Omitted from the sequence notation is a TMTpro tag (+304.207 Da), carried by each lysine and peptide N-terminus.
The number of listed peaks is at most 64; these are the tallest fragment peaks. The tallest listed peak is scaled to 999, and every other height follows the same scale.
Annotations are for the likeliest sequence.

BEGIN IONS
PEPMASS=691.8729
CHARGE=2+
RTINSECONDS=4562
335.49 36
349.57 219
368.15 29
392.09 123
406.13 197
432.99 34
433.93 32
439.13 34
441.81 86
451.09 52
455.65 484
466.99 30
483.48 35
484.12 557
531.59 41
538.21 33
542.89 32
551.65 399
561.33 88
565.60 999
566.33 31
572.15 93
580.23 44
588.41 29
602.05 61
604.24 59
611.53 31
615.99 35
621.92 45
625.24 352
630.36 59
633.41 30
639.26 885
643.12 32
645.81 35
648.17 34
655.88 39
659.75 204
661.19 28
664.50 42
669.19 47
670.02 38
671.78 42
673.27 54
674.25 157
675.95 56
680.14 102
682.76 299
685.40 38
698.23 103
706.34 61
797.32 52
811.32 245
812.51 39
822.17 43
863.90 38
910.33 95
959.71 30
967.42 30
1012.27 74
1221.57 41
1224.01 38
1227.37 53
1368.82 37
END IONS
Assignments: 572.15: y5+, 561.33: b3+ +QGA, 698.23: b4+ +H, 811.32: b5+ +I, 406.13: b5++, 910.33: b6+ +V, 455.65: b6++, 967.42: b7+ +G, 484.12: b7++, 565.60: b8++ +Y, 639.26: b9++ +F, 680.14: b4-H2O+, 682.76: p-H2O++, 812.51: b5+ isotope
Candidate peptides:
1. QGAHIVGYFS (99%)
Chemical formula: C58[13C]7H96N14[15N]2O17 | Theoretical neutral mass: 1381.7315 Da | Precursor mass error: -0.2 ppm | Explained intensity: 56% | Bond coverage: 7 of 9 | Protein: Histone acetyltransferase KAT8 (KAT8, Q9H7Z6) | Residues: 294-303 | Organism: Homo sapiens | Neutral mass: 1381.731 Da | Order not shown by the fragments: Q1-A3

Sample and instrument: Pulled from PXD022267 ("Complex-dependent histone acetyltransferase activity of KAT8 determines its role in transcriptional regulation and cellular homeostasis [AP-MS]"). Sampled organism(s): Homo sapiens. Experimental condition: strain: THP-1; material: cells, anti-FLAG immunoprecipitate; treatment: anti-FLAG pull-down; mixed bait: parental, FLAG-KANSL2, FLAG-KANSL3, FLAG-KAT8. Digest: trypsin. Instrument: Orbitrap Fusion Lumos; fragmentation: CID. Fragment m/z values are accurate only to about 0.5.